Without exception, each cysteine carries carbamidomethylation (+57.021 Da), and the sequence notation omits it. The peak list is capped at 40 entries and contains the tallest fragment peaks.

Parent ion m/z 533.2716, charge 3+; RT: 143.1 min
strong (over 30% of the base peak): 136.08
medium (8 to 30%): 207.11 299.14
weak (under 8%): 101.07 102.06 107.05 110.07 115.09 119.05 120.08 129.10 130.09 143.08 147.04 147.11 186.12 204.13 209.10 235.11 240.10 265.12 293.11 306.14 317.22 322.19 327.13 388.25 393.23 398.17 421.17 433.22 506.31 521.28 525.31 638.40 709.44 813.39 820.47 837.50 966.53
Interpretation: YYAAYEQAIHAIGK 99%
Mods: none | Chemical formula: C75H108N18O21 | Monoisotopic mass: 1596.7936 Da | Precursor error: -0.4 ppm | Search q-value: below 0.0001 | Protein: Bifunctional protein PutA (L490_1821, A0ABR4RCS8) | Position in protein: 293-306 | Measured neutral mass: 1596.793 Da | Order not shown by the fragments: A4-Y5
Fragment ions: Imm-Q 101.07, Imm-E 102.06, Imm-H 110.07, AA-CO internal 115.09, y1-H2O 129.10, y1-NH3 130.09, Imm-Y 136.08, AA internal 143.08, y1 147.11, y2-H2O 186.12, y2 204.13, YA-CO internal 207.11, HA internal 209.10, YA internal 235.11, YE-CO internal 265.12, YE internal 293.11, a2 299.14, YAA internal 306.14, y3 317.22, AIH internal 322.19, b2 327.13, y4 388.25, AIHA internal 393.23, b3 398.17, YEQ internal 421.17, y5 525.31, y6 638.40, y7 709.44, y8-NH3 820.47, y8 837.50, y9 966.53

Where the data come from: Material from Bordetella bronchiseptica was analysed. The sample: material: cells; medium: Stainer-Scholte medium. Digestion of the proteins employed trypsin. Data acquired on Q Exactive.